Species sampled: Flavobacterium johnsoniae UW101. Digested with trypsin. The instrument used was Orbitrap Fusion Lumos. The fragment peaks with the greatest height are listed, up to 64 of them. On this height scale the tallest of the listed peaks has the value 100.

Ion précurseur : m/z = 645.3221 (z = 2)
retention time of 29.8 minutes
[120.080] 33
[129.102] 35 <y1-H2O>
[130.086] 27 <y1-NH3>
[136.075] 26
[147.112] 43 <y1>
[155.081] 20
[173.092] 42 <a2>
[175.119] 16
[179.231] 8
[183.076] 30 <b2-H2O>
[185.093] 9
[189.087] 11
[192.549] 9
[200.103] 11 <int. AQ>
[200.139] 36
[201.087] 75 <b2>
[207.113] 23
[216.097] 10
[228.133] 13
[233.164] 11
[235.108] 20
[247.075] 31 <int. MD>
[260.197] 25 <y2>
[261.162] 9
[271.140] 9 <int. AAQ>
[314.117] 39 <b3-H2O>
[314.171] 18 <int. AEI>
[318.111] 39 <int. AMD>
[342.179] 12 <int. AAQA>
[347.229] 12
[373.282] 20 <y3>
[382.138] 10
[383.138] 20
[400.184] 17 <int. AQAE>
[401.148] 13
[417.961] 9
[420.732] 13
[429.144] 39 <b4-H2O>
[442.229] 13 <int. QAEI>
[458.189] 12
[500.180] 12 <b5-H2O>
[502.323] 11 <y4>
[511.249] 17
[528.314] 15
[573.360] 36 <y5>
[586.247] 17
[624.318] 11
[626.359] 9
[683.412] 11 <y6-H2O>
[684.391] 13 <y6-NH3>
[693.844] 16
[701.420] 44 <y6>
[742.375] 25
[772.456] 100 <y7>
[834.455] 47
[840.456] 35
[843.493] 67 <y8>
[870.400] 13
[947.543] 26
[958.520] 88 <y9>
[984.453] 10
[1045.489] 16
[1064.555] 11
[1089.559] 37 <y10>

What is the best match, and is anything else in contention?
EAMDAAQAEIIK
Estimated probability: 99%